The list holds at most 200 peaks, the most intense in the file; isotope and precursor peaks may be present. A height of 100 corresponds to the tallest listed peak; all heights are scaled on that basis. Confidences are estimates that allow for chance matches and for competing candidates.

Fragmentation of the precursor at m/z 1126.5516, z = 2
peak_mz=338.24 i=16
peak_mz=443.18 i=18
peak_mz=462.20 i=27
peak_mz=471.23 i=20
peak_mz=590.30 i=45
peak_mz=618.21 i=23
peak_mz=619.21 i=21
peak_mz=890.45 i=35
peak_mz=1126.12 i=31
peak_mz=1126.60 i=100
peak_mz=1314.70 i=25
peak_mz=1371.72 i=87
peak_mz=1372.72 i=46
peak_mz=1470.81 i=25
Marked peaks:
  462.20 y4
  590.30 y5
  618.21 b6-17
  890.45 y8
  1314.70 y12
  1371.72 y13
  1372.72 y13 iso1
  1470.81 y14
Suggested sequence: GYENGNFVGPTIISNVKPNMT (90%)
Modified residues: none | Chemical formula: C99H154N26O32S | Theoretical neutral mass: 2251.0943 Da | Explained intensity: 60% | Protein match: Methylmalonate-semialdehyde/malonate-semialdehyde dehydrogenase [acylating], mitochondrial (ALDH6A1, Q02252) | Organism: Homo sapiens

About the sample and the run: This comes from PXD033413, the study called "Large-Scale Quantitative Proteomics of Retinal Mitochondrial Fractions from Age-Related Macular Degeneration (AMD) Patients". Sample organism: Homo sapiens. Recorded for this sample: material: retinal pigment epithelium, organelle-enriched fraction; clinical group: no AMD (Minnesota Grading System stage 1). Proteins were cut into peptides with trypsin. Instrument used: Orbitrap Fusion Lumos.